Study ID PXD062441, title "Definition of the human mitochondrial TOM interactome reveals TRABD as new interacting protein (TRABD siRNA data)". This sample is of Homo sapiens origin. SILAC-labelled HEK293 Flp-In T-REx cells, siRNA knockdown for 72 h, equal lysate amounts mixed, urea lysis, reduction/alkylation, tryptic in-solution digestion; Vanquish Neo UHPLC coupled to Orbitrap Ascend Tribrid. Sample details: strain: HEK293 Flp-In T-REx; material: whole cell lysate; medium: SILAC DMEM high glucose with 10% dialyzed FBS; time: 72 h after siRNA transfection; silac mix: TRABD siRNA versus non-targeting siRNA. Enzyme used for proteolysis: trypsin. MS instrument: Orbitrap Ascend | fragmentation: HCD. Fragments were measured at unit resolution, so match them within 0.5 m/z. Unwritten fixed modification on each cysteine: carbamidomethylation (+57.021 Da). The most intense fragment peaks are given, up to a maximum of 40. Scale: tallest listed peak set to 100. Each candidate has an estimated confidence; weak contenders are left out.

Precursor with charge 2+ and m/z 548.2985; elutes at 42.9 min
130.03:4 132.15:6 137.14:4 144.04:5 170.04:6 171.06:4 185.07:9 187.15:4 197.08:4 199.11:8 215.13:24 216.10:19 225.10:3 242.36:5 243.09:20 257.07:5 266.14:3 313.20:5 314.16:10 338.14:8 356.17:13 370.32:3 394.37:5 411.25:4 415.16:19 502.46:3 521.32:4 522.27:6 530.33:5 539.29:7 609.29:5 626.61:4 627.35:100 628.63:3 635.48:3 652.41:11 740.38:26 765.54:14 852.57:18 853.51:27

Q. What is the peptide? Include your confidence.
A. ELLLPDTER[+10.0083]
Conf.: 0.99
Runners-up: -

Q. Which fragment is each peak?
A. 185.07 y1; 215.13 a2; 225.10 b2-H2O; 243.09 b2; 314.16 y2; 338.14 b3-H2O; 356.17 b3; 415.16 y3; 530.33 y4; 539.29 precursor-H2O++; 609.29 y5-H2O; 627.35 y5; 740.38 y6; 853.51 y7

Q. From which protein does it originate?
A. Importin-4 (IPO4, Q8TEX9), residues 12 to 20.

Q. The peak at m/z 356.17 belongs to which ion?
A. Ion: b3. m/z: 356.17. Corresponds to the first 3 residues (ELL), charge 1+.